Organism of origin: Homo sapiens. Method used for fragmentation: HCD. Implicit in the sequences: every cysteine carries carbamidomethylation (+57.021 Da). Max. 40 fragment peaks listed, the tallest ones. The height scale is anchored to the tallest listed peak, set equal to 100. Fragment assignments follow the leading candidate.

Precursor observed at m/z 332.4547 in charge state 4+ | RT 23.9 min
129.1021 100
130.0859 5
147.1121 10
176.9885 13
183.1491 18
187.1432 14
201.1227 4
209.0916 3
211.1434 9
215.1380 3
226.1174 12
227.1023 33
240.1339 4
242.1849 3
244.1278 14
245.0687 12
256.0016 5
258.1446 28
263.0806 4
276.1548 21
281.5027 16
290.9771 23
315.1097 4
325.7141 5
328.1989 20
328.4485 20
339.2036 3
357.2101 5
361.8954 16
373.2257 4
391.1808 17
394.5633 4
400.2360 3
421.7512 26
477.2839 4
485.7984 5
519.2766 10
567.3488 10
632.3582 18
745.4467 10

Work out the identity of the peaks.
129.10: y1-H2O
130.09: y1-NH3
147.11: y1
183.15: internal PI-CO
211.14: internal PI
226.12: b2-H2O
227.10: b2-NH3
242.18: internal IK
244.13: b2
258.14: y2-H2O
276.15: y2
281.50: y7+++
328.20: precursor-NH3++++
328.45: precursor-NH3++++ isotope
339.20: b3-H2O
357.21: b3
361.90: y9+++
373.23: y6++
391.18: y3
400.24: y10+++
421.75: y7++
477.28: y8-NH3++
485.80: y8++
519.28: y4
567.35: internal PIIKD
632.36: y5
745.45: y6

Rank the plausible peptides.
1. KDIKPIIKDEK (99%)